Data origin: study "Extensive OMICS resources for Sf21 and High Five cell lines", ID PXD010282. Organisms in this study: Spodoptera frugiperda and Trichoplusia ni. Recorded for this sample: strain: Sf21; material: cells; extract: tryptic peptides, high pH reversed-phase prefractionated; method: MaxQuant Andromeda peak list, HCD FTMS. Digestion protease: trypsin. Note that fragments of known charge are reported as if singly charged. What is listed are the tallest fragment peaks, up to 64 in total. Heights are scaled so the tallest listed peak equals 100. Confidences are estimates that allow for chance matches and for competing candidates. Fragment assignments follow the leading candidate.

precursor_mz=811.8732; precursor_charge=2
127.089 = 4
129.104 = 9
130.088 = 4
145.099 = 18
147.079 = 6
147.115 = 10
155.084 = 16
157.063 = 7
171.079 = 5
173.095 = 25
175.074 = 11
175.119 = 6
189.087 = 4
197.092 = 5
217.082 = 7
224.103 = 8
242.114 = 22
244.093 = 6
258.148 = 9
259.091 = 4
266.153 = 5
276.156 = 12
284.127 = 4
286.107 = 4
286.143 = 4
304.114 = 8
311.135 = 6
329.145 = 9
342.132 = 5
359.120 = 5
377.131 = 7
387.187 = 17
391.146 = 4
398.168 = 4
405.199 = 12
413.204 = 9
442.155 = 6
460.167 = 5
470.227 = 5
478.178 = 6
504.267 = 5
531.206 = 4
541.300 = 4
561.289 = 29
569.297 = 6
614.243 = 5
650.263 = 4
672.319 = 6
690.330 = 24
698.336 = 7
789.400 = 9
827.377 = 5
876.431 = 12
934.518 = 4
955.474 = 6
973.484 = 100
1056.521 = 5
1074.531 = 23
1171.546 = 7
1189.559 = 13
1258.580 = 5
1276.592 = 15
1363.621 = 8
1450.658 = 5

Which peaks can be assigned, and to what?
147.115 y1+ | 276.156 y2+ | 405.199 y3+ | 504.267 y4+ | 561.289 y5+ | 690.330 y6+ | 789.400 y7+ | 876.431 y8+ | 973.484 y9+ | 1074.531 y10+ | 1189.559 y11+ | 1276.592 y12+ | 1363.621 y13+ | 1450.658 y14+ | 173.095 b2+ | 650.263 b7+ | 130.088 y1-NH3+ | 258.148 y2-H2O+ | 387.187 y3-H2O+ | 672.319 y6-H2O+ | 955.474 y9-H2O+ | 1056.521 y10-H2O+ | 1171.546 y11-H2O+ | 1258.580 y12-H2O+ | 155.084 b2-H2O+ | 242.114 b3-H2O+ | 329.145 b4-H2O+ | 531.206 b6-H2O+ | 145.099 a2+ | 189.087 int TS | 217.082 int DT | 259.091 int EE | 304.114 int SDT | 377.131 int SSSD | 391.146 int SSDT | 413.204 int PSVE | 470.227 int PSVEG | 569.297 int PSVEGV

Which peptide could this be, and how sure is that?
ATSSSDTPSVEGVEEK
How sure: 99%